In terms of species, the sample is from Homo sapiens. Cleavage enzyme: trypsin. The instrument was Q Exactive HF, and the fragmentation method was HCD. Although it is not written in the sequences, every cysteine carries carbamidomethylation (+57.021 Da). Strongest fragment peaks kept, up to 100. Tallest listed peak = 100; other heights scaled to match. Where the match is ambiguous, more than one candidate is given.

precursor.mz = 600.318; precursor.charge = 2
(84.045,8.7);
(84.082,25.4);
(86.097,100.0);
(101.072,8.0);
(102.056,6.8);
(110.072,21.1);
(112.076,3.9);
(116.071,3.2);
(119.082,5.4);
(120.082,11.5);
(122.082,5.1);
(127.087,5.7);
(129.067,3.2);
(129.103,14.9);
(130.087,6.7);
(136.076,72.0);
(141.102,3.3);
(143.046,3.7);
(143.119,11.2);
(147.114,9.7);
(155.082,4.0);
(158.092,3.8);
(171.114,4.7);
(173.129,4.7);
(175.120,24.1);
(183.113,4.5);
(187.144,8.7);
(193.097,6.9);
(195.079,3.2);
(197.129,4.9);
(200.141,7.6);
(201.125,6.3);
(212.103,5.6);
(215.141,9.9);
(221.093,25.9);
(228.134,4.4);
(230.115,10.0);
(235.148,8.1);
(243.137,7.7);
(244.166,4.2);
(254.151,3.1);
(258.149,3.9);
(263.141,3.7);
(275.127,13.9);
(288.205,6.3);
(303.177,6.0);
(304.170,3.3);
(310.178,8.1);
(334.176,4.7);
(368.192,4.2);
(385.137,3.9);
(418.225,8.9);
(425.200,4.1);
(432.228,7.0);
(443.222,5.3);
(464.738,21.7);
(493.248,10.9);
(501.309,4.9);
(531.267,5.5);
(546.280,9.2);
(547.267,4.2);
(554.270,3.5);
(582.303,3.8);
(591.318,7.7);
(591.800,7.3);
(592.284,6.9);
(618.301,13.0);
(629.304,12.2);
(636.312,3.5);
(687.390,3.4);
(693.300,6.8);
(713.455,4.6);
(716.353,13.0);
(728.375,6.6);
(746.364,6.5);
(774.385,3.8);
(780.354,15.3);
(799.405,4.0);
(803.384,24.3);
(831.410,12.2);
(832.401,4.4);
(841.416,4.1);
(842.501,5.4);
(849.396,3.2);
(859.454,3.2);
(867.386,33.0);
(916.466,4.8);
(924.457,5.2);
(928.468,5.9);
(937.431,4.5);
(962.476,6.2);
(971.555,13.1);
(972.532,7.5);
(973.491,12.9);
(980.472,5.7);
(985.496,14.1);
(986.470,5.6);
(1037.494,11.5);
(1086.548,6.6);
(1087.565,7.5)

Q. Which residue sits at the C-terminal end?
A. R = arginine.

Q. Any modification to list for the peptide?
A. Yes. Modification entry: formylation on K6.

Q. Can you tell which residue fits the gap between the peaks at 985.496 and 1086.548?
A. A difference of 101.052 is observed; it matches threonine (T), residue mass 101.048.

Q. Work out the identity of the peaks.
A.
84.045: E-H2O immonium
86.097: L/I immonium
102.056: E immonium
158.092: y1-NH3
175.120: y1
187.144: a2
197.129: b2-H2O
212.103: int. GPG
215.141: b2
244.166: a3
254.151: b3-H2O
303.177: y3
368.192: int. GPGK[Formyl]
432.228: y4
464.738: y8^2
493.248: y9^2
591.318: parent-H2O^2
591.800: parent-NH3^2
618.301: y5
774.385: y6
831.410: y7
928.468: y8
937.431: b9-NH3
985.496: y9
1086.548: y10

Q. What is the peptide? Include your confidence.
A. LTGPGK[Formyl]WEGAR (90%)

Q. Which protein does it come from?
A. Flavin-containing monooxygenase 1 (FMO1, Q01740), residues 475 to 485.